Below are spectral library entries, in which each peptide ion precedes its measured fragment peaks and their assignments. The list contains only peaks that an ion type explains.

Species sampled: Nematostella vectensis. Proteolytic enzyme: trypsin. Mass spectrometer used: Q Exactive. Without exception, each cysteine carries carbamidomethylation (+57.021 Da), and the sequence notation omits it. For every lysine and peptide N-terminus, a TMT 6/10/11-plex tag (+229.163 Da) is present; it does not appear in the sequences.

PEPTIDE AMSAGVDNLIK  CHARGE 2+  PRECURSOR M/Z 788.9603
  1276.711 12 y10
  1201.640 15 b10
  1173.647 2 a10
  1145.669 13 y9
  1088.557 22 b9
  1060.563 7 a9
  1058.639 8 y8
  987.601 14 y7
  975.472 26 b8
  861.430 39 b7
  831.510 13 y5
  746.403 14 b6
  718.411 5 a6
  716.484 34 y4
  699.458 2 y4-NH3
  647.335 18 b5
  602.443 8 y3
  590.315 12 b4
  572.306 2 b4-H2O
  562.318 4 a4
  519.278 21 b3
  501.267 2 b3-H2O
  491.283 3 a3
  489.358 22 y2
  432.246 24 b2
  404.252 8 a2
  376.274 65 y1
  343.160 2 int(DNL)
  301.206 34 b1
  273.211 15 a1
  230.169 100 intact tag
  230.076 2 int(DN)
  228.133 2 int(NL)
  200.139 2 int(NL-CO)
Estimated probability: 0.99

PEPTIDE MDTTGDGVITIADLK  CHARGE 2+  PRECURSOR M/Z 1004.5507
  1532.846 3 y13
  1519.738 8 b13
  1501.721 2 b13-H2O
  1404.719 2 b12
  1333.659 3 b11
  1330.755 4 y11
  1315.659 2 b11-H2O
  1220.585 6 b10
  1202.572 6 b10-H2O
  1158.715 14 y9
  1119.538 12 b9
  1006.459 24 b8
  1002.630 9 y7
  996.038 20 prec-NH3++
  995.533 2 prec-H2O++
  978.465 8 a8
  907.391 13 b7
  889.545 12 y6
  850.370 42 b6
  788.497 7 y5
  735.345 5 b5
  678.325 8 b4
  675.416 16 y4
  650.330 3 a4
  604.379 14 y3
  577.279 9 b3
  549.284 3 a3
  489.354 77 y2
  476.232 44 b2
  376.271 54 y1
  361.206 15 b1
  333.212 8 a1
  230.167 100 intact tag
  215.137 3 int(IT)
  197.126 3 int(IT-H2O)
  187.142 3 int(IT-CO)
Estimated probability: 0.99